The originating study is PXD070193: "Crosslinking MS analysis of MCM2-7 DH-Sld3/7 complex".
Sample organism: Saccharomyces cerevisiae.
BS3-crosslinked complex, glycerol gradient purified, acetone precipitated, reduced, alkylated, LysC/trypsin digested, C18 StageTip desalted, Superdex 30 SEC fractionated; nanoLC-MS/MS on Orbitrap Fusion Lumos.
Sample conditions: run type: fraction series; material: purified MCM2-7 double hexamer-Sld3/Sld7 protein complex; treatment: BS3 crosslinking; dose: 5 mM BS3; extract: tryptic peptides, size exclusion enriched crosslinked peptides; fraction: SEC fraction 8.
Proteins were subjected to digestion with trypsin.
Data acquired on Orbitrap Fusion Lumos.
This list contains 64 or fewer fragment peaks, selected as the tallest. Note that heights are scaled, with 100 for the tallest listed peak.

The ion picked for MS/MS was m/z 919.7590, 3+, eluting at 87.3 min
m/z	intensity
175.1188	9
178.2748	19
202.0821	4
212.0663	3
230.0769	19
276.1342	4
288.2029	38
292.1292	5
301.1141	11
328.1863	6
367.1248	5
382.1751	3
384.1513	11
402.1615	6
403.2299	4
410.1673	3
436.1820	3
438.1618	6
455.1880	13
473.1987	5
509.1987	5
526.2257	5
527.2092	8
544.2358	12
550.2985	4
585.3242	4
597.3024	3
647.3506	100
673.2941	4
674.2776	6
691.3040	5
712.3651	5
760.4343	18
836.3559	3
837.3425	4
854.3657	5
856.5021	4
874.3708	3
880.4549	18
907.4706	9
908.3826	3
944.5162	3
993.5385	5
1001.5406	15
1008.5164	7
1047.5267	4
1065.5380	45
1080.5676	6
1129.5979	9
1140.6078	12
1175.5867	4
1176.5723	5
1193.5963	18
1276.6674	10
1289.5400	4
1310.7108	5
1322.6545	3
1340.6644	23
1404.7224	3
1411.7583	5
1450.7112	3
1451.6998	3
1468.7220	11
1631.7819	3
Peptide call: DNATAAFYASNYQFQGTM[Oxidation]IPFDLR
Estimated probability: 0.99
Other possibilities: nothing close
Elemental formula: C124H177N31O39S; Monoisotopic mass: 2756.2541 Da; Error: +0.4 ppm; Share of listed intensity explained: 82%; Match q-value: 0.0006; Protein's organism: Saccharomyces cerevisiae
Peak assignments:
175.1188	9	y1
178.2748	19	none
202.0821	4	a2
212.0663	3	b2-H2O
230.0769	19	b2
276.1342	4	internal QF
288.2029	38	y2
292.1292	5	internal YQ
301.1141	11	b3
328.1863	6	none
367.1248	5	none
382.1751	3	internal AFY
384.1513	11	b4-H2O
402.1615	6	b4
403.2299	4	y3
410.1673	3	none
436.1820	3	internal YASN
438.1618	6	none
455.1880	13	b5-H2O
473.1987	5	b5
509.1987	5	none
526.2257	5	b6-H2O
527.2092	8	b6-NH3
544.2358	12	b6
550.2985	4	y4
585.3242	4	none
597.3024	3	y10^2+
647.3506	100	y5
673.2941	4	b7-H2O
674.2776	6	b7-NH3
691.3040	5	b7
712.3651	5	none
760.4343	18	y6
836.3559	3	b8-H2O
837.3425	4	b8-NH3
854.3657	5	b8
856.5021	4	none
874.3708	3	none
880.4549	18	none
907.4706	9	y7
908.3826	3	b9-NH3
944.5162	3	y8-CH4SO
993.5385	5	none
1001.5406	15	y9-CH4SO
1008.5164	7	y8
1047.5267	4	y9-H2O
1065.5380	45	y9
1080.5676	6	none
1129.5979	9	y10-CH4SO
1140.6078	12	none
1175.5867	4	y10-H2O
1176.5723	5	y10-NH3
1193.5963	18	y10
1276.6674	10	y11-CH4SO
1289.5400	4	b12
1310.7108	5	none
1322.6545	3	y11-H2O
1340.6644	23	y11
1404.7224	3	y12-CH4SO
1411.7583	5	none
1450.7112	3	y12-H2O
1451.6998	3	y12-NH3
1468.7220	11	y12
1631.7819	3	y13